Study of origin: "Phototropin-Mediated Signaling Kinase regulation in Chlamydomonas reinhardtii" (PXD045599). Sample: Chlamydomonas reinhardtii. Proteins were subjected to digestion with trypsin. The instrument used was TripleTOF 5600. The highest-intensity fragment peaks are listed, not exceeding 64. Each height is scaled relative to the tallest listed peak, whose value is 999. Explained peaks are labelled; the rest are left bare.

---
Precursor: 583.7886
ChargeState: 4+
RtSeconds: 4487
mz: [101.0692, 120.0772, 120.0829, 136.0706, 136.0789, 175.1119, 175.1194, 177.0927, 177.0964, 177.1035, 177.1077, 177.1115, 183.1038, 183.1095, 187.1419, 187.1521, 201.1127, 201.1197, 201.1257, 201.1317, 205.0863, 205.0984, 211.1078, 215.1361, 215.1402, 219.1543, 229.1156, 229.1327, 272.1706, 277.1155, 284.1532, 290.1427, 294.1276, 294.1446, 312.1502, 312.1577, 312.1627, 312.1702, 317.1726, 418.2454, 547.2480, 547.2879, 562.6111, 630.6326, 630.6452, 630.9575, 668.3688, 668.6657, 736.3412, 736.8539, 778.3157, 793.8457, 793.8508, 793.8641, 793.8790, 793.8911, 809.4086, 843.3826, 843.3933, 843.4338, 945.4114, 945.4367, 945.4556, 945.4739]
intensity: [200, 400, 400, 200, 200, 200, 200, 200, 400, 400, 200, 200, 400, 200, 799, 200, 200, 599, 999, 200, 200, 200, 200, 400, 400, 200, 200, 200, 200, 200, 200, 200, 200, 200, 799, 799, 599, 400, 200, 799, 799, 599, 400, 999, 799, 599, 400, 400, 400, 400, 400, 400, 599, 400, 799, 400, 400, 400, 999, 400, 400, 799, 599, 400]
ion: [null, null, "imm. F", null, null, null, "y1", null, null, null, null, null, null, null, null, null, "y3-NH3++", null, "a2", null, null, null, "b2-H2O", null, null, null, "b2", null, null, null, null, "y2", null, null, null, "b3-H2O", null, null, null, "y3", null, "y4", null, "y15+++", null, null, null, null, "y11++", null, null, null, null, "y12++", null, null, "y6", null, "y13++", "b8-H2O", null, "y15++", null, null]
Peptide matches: {"EVTLGFVDLM(+31.99)RDDYVEKDR": "strong"}
PTMs: dioxidation on M10; Theoretical neutral mass: 2331.1053 Da; Precursor mass error: +8.6 ppm; Intensity explained: 34%; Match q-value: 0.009; Protein: Ribulose bisphosphate carboxylase large chain (rbcL, P00877); Residues: 340-358; Species: Chlamydomonas reinhardtii; Order not fixed by the main ion series: E1-V2, T3-L4, G5-F6, L9-D13, Y14-V15